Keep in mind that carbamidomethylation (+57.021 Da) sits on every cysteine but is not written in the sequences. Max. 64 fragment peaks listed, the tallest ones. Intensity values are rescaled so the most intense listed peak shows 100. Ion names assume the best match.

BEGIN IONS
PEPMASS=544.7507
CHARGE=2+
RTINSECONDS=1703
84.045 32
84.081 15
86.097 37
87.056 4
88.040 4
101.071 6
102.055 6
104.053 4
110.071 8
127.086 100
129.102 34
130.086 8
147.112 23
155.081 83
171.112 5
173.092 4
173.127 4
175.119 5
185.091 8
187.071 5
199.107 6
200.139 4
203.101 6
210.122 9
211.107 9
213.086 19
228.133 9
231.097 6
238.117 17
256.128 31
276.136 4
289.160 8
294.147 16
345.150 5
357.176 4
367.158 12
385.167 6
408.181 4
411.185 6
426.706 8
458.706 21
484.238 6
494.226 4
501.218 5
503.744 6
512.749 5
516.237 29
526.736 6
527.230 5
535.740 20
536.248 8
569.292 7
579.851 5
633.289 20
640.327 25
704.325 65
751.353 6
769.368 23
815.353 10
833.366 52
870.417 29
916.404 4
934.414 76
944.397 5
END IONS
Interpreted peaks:
immonium E-H2O 84.045
immonium K-NH3 84.081
immonium L/I 86.097
immonium E 102.055
immonium M 104.053
a2 127.086
y1-H2O 129.102
y1-NH3 130.086
y1 147.112
b2 155.081
int. PT-CO 171.112
int. PT 199.107
int. TE-CO 203.101
int. TE-H2O 213.086
a3 228.133
int. TE 231.097
b3-H2O 238.117
b3 256.128
y2-H2O 276.136
y2 294.147
a4 357.176
b4-H2O 367.158
b4 385.167
y7-H2O^2+ 408.181
int. AD[-18.0106]EL 411.185
y8-H2O^2+ 458.706
y9-CH4SO^2+ 484.238
parent-CH4SO^2+ 512.749
y9^2+ 516.237
parent-H2O^2+ 535.740
y5-CH4SO 569.292
y5 633.289
y6-CH4SO 640.327
y6 704.325
y7-CH4SO 769.368
y7-H2O 815.353
y7 833.366
y8-CH4SO 870.417
y8-H2O 916.404
y8 934.414
Proposed peptide: GPTEAD[-18.0106]ELM[+15.9949]K - low, 60%; GPTEADE[-18.0106]LM[+15.9949]K - very low, 25%
The peaks do not settle the modification site.
Protein: Glucose-6-phosphate 1-dehydrogenase (G6PD, P11413) | Residues: 488-497 | Species: Homo sapiens

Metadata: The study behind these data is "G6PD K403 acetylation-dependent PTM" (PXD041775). Sample organism: Homo sapiens. The study asks which posttranslational modifications of G6PD depend on acetylation of lysine 403. Site-specifically acetylated, Flag-tagged G6PD (acetyl-K403, or a control variant) was expressed in HEK293T cells by genetic code expansion, co-expressed with active Fyn kinase or catalytically inactive Fyn. It was then immunoprecipitated and analysed by LC-MS/MS for modification sites. The peptides come from proteins digested with trypsin. Fragment spectra were generated by HCD and measured on Q Exactive.